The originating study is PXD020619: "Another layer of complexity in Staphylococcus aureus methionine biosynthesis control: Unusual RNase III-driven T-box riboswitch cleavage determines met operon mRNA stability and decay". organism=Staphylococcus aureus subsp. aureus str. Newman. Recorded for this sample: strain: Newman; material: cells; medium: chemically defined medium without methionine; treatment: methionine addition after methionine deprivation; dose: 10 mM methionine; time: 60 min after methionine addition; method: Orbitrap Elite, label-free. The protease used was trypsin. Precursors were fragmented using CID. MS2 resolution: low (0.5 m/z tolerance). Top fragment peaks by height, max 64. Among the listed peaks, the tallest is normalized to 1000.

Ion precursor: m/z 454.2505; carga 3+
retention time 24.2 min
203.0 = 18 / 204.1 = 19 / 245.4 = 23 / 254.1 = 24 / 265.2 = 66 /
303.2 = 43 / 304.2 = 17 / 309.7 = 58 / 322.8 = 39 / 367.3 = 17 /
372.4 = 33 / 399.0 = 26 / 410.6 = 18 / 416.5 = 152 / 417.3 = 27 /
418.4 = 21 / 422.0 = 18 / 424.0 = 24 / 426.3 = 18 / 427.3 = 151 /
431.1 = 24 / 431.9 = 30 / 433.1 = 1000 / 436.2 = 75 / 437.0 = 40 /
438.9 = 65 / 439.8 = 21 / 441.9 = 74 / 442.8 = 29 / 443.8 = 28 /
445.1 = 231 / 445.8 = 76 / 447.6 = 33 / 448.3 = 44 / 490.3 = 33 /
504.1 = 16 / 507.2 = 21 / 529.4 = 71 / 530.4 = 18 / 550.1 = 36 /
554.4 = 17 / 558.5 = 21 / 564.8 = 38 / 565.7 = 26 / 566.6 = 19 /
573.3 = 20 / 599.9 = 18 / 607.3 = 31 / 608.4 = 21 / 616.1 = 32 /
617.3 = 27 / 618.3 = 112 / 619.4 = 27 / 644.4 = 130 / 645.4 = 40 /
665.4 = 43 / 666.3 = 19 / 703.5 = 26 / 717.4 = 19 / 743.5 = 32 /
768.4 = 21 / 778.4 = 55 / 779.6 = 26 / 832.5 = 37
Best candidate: (cam)-RM(ox)EQVDLIKR
Match confidence: more likely than not
Could also be: RM(ox)E(cam)QVDLIKR [less likely]
Species: Staphylococcus aureus | Precursor neutral mass: 1359.730 Da
Peak labels (first sequence):
| m/z | ion |
|---|---|
| 303.2 | y2 |
| 529.4 | y4 |
| 644.4 | y5 |
| 322.8 | y5^2 |
| 743.5 | y6 |
| 372.4 | y6^2 |
| 490.3 | b3 |
| 618.3 | b4 |
| 832.5 | b6 |
| 427.3 | y7-H2O^2 |
| 416.5 | y3 or b6^2 |
| 530.4 | y4+i |
| 619.4 | b4+i |
| 645.4 | y5+i |